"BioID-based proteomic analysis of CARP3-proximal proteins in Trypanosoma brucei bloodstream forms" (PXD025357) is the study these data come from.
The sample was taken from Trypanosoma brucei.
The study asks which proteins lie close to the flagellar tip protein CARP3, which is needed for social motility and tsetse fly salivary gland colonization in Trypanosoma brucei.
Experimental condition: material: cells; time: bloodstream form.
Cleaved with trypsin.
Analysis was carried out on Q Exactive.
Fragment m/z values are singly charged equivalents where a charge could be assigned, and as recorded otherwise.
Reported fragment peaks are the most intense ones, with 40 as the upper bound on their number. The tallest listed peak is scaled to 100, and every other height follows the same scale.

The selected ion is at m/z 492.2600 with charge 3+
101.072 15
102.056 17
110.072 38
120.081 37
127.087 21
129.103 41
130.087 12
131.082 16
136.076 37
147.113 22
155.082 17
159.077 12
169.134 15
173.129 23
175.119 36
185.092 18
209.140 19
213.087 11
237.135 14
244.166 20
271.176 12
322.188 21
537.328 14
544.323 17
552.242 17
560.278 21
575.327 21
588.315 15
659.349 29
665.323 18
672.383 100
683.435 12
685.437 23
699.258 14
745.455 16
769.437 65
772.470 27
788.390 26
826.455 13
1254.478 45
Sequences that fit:
- SKFPQVEDQQLR, 0.90
Chemical formula: C64H103N19O21 | Theoretical neutral mass: 1473.7576 Da | Precursor mass error: +0.4 ppm | Intensity explained: 21% | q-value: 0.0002 | Source protein: ABC transporter, putative (Tb10.70.4330, Q38BS9) | Location: 599-610 | Observed mass: 1473.758 Da
Matched peaks: 101.072 = immonium Q, 102.056 = immonium E, 120.081 = immonium F, 175.119 = y1, 271.176 = y2-NH3, 544.323 = y4, 588.315 = b5, 659.349 = y5, 788.390 = y6